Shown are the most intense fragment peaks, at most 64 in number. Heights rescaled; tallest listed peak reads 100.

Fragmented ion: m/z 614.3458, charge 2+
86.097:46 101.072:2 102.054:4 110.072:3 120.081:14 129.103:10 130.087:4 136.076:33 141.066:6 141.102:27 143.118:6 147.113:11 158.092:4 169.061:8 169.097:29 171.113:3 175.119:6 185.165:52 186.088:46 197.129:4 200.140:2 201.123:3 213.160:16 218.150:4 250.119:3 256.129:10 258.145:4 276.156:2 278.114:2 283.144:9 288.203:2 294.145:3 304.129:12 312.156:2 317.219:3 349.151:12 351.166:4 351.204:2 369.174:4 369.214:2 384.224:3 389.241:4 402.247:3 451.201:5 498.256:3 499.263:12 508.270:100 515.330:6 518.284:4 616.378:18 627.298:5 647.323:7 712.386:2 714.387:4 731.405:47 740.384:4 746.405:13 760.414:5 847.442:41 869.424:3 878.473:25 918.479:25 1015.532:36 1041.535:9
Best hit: LVPASLEELEK (confident, 99%)
Modifications: none
Chemical formula: C55H94N12O19
Theoretical neutral mass: 1226.6758 Da
Share of listed intensity explained: 58%
Bonds covered: 9 of 10
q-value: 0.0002
Protein match: Medium/long-chain acyl-CoA thioesterase YigI (GPY51_09790, A0A6L9JK40)
Position in protein: 85-95
Observed mass: 1226.677 Da
Order not fixed by the main ion series: L1-V2
Assigned peaks: 147.113 y1 | 276.156 y2 | 389.241 y3 | 518.284 y4 | 647.323 y5 | 760.414 y6 | 847.442 y7 | 918.479 y8 | 1015.532 y9 | 508.270 y9^2 | 213.160 b2 | 129.103 y1-18 | 130.087 y1-17 | 258.145 y2-18 | 499.263 y9-18^2 | 185.165 a2 | 141.102 internal PA-28 | 169.097 internal PA | 197.129 internal VP | 201.123 internal SL | 256.129 internal PAS | 369.214 internal PASL | 498.256 internal PASLE | 627.298 internal PASLEE | 86.097 immonium L/I | 102.054 immonium E

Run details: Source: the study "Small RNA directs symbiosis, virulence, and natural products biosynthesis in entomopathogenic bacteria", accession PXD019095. Derived from Photorhabdus laumondii. Enzymatic digestion was performed using trypsin. Tandem mass spectra were obtained on Q Exactive.